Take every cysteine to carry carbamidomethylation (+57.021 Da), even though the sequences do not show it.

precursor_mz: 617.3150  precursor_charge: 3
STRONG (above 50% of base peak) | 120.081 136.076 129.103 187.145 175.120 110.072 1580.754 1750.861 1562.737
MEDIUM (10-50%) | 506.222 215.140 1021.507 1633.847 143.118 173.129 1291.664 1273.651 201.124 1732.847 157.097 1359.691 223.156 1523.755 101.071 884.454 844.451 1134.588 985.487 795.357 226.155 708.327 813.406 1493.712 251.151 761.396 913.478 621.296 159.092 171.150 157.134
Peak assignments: 175.120 y_1; 506.222 b_5; 1021.507 b_10; 1134.588 b_11; 157.134 a_2
Top hit: ALSM[Oxidation]SLSSDILSGAPTAGR, uncertain; or KPCRGTQEFSPLCLR selected as M+1, outside chance

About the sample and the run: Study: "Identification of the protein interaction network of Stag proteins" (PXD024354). Species sampled: Homo sapiens. Recorded for this sample: strain: HCT116 RAD21-mAID-mClover OsTIR1; material: chromatin-bound protein immunoprecipitate. Enzyme used for proteolysis: trypsin. The spectra were recorded on Q Exactive. Note that fragments of known charge are reported as if singly charged.